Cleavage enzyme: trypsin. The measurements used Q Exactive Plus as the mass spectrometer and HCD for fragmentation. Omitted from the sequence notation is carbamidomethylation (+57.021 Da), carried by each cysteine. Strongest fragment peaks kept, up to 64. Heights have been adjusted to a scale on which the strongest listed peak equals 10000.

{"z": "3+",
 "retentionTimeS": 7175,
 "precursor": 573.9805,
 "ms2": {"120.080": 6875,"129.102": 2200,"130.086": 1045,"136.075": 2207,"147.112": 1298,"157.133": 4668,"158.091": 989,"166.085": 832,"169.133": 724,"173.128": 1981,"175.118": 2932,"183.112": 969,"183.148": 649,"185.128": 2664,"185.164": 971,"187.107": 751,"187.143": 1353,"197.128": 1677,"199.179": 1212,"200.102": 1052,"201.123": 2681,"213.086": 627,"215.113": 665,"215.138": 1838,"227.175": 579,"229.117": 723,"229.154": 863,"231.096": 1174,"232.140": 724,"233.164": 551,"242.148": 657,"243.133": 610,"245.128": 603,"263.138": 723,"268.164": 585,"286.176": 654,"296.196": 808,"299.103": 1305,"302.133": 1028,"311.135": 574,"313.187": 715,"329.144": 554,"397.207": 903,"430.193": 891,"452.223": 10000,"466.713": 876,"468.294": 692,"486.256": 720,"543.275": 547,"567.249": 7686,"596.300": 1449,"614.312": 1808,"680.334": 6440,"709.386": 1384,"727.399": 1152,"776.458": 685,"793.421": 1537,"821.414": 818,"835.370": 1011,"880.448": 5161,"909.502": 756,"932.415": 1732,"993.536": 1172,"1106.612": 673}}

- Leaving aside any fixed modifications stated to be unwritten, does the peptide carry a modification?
  No reportable modification.

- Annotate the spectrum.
  - y1, 175.118
- y2, 232.140
- y4, 452.223
- y5, 567.249
- y6, 680.334
- y7, 793.421
- y7++, 397.207
- y8, 880.448
- y9, 993.536
- y10, 1106.612
- b2, 185.128
- b3, 286.176
- b5, 486.256
- b6, 614.312
- b7, 727.399
- y1-NH3, 158.091
- y2-NH3, 215.113
- b3-H2O, 268.164
- b6-H2O, 596.300
- b7-H2O, 709.386
- b9-H2O, 909.502
- a2, 157.133
- int. LS-CO, 173.128
- int. LS-H2O, 183.112
- int. LT-CO, 187.143
- int. LT-H2O, 197.128
- int. IL-CO, 199.179
- int. AQ, 200.102
- int. LS, 201.123
- int. TE-H2O, 213.086
- int. LT, 215.138
- int. IL, 227.175
- int. ID, 229.117
- int. TE, 231.096
- int. QI, 242.148
- int. TEA, 302.133
- int. EAQ-H2O, 311.135
- int. AQI, 313.187
- int. EAQ, 329.144
- int. TEAQ, 430.193
- Imm-Y, 136.075

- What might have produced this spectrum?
  ALTEAQILSIIDGYGR
Certainty: 99%

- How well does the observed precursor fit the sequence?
  The calculated m/z is 573.9807, so the error is -0.4 ppm.

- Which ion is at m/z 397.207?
  The ion y7++ gives the peak at m/z 397.207; it corresponds to the last 7 residues (IIDGYGR), charge 2+.